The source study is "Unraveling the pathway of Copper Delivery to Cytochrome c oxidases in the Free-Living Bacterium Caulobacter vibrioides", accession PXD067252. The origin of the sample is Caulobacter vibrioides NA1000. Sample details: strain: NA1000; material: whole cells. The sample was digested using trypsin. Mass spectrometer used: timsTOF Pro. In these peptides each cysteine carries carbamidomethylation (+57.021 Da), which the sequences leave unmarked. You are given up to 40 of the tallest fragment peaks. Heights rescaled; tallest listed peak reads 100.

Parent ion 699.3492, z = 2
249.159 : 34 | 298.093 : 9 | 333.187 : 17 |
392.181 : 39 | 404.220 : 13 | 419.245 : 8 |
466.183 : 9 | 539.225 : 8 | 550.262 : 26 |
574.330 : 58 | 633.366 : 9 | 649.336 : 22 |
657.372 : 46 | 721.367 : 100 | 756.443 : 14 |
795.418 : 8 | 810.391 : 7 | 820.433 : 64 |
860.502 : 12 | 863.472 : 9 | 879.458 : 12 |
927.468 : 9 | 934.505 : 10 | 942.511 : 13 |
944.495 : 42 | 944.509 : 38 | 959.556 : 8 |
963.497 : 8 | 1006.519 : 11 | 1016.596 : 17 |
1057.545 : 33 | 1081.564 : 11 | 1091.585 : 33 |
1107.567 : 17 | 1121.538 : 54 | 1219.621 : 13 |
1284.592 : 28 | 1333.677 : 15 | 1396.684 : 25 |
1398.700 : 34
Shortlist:
  LYDWVM[Oxidation]GLAASR	almost certain
PTMs: oxidation on M6; Molecular formula: C63H96N16O18S; Monoisotopic mass: 1396.6809 Da; Precursor mass error: +2.1 ppm; Bond coverage: 8 of 11; Protein: Conserved hypothetical membrane protein (CCNA_02278, A0A0H3CAA0); Organism: Caulobacter vibrioides; Residues whose order the peaks leave open: G7-L8, A10-R12
Identified fragments: [(249.159, "a2"), (333.187, "y3"), (392.181, "b3"), (404.220, "y4"), (574.330, "y6"), (721.367, "y7"), (820.433, "y8"), (942.511, "y9-CH4SO"), (1006.519, "y9"), (1057.545, "y10-CH4SO"), (1121.538, "y10"), (1284.592, "y11")]